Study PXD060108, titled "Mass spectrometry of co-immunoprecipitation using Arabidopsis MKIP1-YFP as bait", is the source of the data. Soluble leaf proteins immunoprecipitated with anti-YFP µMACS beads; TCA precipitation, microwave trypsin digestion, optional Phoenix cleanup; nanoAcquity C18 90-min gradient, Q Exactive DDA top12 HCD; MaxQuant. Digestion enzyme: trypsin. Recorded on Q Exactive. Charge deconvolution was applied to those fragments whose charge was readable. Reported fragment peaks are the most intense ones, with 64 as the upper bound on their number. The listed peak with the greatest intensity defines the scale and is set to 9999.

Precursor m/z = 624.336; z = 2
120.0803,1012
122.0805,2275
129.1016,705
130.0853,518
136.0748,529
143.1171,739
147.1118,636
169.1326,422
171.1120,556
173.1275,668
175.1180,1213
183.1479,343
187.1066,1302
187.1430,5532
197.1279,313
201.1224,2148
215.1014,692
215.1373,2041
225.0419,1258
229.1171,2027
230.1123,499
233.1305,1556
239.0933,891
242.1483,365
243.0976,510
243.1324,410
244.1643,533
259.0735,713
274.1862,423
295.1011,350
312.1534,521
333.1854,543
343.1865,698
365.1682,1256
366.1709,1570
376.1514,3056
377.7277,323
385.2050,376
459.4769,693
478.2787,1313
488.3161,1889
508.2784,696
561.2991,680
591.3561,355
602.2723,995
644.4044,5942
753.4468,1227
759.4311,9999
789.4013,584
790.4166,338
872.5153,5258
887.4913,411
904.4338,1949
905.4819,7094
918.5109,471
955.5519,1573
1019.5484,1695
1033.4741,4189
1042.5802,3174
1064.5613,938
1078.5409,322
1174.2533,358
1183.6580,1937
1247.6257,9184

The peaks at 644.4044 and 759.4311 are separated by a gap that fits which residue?
The difference is 115.0267, which corresponds to aspartate (D), residue mass 115.0269.

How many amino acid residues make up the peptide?
The peptide has 11 residues.

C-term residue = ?
R, arginine.

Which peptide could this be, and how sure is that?
VEM[Oxidation]LDGVTIVR
How sure: 99%

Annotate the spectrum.
y(1): 175.1180
a(2): 201.1224
b(2): 229.1171
y(2): 274.1862
b(3)-CH4SO: 312.1534
b(3): 376.1514
internal-LDGV: 385.2050
y(4): 488.3161
y(6): 644.4044
y(7): 759.4311
y(8): 872.5153
y(9)-CH4SO: 955.5519
y(9): 1019.5484

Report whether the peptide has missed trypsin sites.
Missed sites: 0.